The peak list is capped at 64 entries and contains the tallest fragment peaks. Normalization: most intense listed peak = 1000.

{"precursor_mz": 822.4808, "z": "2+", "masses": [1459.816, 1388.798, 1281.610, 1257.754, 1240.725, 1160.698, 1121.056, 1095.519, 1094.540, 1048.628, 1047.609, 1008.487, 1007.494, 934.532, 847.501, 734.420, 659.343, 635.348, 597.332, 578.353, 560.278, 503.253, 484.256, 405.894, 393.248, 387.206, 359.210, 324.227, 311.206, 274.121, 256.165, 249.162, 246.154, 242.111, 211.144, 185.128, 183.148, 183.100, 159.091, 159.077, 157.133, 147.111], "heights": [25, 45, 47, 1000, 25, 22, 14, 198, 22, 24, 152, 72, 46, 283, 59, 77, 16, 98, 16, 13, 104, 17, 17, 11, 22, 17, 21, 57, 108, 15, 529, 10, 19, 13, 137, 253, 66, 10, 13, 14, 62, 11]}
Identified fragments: 147.111 y(1) | 635.348 y(5) | 734.420 y(6) | 847.501 y(7) | 934.532 y(8) | 1047.609 y(9) | 1160.698 y(10) | 1257.754 y(11) | 1388.798 y(12) | 1459.816 y(13) | 185.128 b(2) | 256.165 b(3) | 387.206 b(4) | 484.256 b(5) | 597.332 b(6) | 1240.725 y(11)-NH3 | 157.133 a(2) | 359.210 a(4) | 183.148 int PL-CO | 211.144 int PL | 274.121 int AAM | 324.227 int PLI
Ranked matches: {"IAAMPLISLVNNFLK": "99%"}
Elemental formula: C77H130N18O19S | Precursor error: -0.6 ppm | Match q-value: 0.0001 | Organism: Homo sapiens | Measured neutral mass: 1642.947 Da | Peptide ends: one end was not made by the enzyme | Residues the ladder does not order: I1-A2, N11-L14

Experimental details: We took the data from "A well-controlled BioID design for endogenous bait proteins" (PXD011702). Source species: Homo sapiens. The sample: strain: HCT116; material: cells; treatment: doxorubicin and biotin; dose: doxorubicin 1 µM; biotin 50 µM; time: 24 h; medium: McCoy's 5A with dialyzed FBS; extract: streptavidin enrichment of biotinylated proteins. Digestion of the proteins employed trypsin. The mass spectrometer was Q Exactive. Where isotope peaks gave a fragment's charge, it was converted to its singly charged m/z.